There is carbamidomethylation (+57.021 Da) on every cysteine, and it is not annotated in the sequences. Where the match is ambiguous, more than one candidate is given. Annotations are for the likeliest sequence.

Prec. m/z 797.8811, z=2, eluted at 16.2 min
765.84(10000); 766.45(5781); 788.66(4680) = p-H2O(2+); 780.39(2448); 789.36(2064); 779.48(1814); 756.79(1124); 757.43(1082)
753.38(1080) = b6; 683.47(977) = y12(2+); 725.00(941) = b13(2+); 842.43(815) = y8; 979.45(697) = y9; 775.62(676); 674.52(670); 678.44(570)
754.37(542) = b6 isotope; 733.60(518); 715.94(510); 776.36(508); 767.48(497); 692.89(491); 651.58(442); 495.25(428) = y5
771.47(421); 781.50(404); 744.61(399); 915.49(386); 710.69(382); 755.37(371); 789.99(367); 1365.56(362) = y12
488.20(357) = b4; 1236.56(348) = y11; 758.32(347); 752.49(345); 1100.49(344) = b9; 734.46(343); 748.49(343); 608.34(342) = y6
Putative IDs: {"TKEEQHSM[Oxidation]LGSGFK": 0.99}
Mods: oxidation on M8; Molecular formula: C67H107N19O24S; Calculated mass: 1593.7457 Da; Precursor mass error: +1.2 ppm; Matched intensity: 26%; Bonds covered: 8 of 13; Precursor neutral mass: 1593.748 Da

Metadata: Synthetic tryptic peptides representing human proteins were made in pools of about 1,000 peptides and measured by LC-MS/MS. Runs differ by peptide pool and by fragmentation method (HCD, CID, ETD, EThCD), to build a spectral library for deep-learning spectrum prediction. The sample: run type: standard; material: synthetic tryptic peptide pool. The spectra come from Orbitrap Fusion ETD, and fragmentation was by CID. Expect fragment mass errors of up to 0.5 m/z. These are synthetic peptides, not a digest.